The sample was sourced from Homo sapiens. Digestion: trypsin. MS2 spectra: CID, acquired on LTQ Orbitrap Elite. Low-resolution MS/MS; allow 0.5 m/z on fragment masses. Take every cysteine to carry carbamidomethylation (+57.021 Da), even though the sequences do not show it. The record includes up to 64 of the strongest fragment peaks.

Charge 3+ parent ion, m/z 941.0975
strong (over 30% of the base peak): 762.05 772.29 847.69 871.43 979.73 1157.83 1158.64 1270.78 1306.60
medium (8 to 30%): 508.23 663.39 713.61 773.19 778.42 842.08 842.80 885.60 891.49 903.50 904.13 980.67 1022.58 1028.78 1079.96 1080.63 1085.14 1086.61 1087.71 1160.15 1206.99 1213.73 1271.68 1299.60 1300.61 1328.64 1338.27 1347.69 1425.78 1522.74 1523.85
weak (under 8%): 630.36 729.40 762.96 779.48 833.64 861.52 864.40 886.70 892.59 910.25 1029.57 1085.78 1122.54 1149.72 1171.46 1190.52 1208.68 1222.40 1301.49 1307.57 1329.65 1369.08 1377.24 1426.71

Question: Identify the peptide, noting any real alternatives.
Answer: LPAPEPCVGMSCPPGWGHLDATSAGEK (99%)

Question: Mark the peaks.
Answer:
508.23,b5
663.39,y7
713.61,y14^2+
762.05,y15^2+
772.29,y22^3+
778.42,y8
779.48,y8 isotope
842.08,y16^2+
847.69,y24^3+
864.40,b8
871.43,y25^3+
885.60,y17^2+
891.49,y9
892.59,y9 isotope
903.50,b9-H2O or y26^3+
979.73,y19^2+
1022.58,b19^2+
1079.96,b20^2+
1157.83,y22^2+
1270.78,y24^2+
1271.68,y12
1299.60,b12
1300.61,b12 isotope
1328.64,y13
1329.65,y13 isotope
1338.27,b26^2+
1425.78,y14
1426.71,y14 isotope
1522.74,y15

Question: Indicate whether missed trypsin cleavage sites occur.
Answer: No, none.